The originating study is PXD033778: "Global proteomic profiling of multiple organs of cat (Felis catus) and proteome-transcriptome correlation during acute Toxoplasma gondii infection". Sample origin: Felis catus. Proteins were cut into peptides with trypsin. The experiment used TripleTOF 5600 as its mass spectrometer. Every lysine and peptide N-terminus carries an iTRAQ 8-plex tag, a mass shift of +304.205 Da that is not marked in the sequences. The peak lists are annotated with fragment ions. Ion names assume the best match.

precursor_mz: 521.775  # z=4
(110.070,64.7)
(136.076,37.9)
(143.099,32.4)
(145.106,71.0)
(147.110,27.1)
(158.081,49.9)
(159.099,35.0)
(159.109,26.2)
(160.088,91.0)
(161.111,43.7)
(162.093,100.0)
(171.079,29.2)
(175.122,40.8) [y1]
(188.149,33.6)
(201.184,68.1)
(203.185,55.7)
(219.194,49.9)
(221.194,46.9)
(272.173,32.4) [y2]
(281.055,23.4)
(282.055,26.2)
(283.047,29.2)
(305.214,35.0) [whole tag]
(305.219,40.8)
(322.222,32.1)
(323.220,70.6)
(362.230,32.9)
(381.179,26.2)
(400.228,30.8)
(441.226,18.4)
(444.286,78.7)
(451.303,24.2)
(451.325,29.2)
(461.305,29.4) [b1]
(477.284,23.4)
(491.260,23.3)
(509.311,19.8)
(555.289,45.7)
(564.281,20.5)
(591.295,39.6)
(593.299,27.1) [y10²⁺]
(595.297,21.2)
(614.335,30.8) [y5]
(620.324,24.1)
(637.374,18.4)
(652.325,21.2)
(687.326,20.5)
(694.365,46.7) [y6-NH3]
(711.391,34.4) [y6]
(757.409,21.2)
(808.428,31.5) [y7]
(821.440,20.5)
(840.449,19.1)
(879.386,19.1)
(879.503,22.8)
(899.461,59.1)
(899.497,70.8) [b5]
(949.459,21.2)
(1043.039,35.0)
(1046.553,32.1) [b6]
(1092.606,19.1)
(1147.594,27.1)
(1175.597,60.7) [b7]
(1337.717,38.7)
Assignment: RPPEDFETPPGERPR
Match confidence: firm
Also possible: none
PTMs: only the fixed ones; Chemical formula: C84[13C]7H142N27[15N]O28; Monoisotopic mass: 2083.0754 Da; Protein match: General transcription factor IIIC subunit 2 (GTF3C2, A0ABI7X5F4); Taxon: Felis catus; Measured neutral mass: 2083.071 Da; Order not fixed by the main ion series: P2-D5, G11-R13